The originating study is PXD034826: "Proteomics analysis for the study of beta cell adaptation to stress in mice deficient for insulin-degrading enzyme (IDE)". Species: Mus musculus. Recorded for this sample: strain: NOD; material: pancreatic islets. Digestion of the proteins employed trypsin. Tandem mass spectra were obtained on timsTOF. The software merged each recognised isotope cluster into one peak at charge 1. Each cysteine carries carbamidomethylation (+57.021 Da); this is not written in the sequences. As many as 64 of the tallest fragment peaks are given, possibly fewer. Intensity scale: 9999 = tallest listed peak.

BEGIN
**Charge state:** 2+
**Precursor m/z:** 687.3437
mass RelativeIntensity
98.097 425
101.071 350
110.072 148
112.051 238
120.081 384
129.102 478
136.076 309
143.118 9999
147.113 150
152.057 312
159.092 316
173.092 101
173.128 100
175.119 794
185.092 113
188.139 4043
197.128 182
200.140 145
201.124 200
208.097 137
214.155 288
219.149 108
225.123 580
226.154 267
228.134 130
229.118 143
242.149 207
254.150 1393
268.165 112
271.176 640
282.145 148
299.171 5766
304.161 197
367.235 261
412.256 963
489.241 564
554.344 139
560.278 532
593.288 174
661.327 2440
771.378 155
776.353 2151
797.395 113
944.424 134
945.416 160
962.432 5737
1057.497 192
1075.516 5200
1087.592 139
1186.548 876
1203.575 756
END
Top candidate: NLAIWDTAGQER (high)
Elemental formula: C59H92N18O20 | Share of listed intensity explained: 53% | Backbone bonds with an ion: 9 of 11 | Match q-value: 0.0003 | Species: Mus musculus | Neutral mass: 1372.673 Da | Termini: one end was not made by the enzyme | Stretches of unproven order: N1-L2, G9-Q10
Explained peaks: y1 (175.119) | y2 (304.161) | y4 (489.241) | y5 (560.278) | y6 (661.327) | y7 (776.353) | y8 (962.432) | y9 (1075.516) | b2 (228.134) | b3 (299.171) | b4 (412.256) | y8-H2O (944.424) | y9-H2O (1057.497) | b3-NH3 (282.145) | a2 (200.140) | a3 (271.176) | int TA (173.092) | imm. Q (101.071) | imm. W (159.092)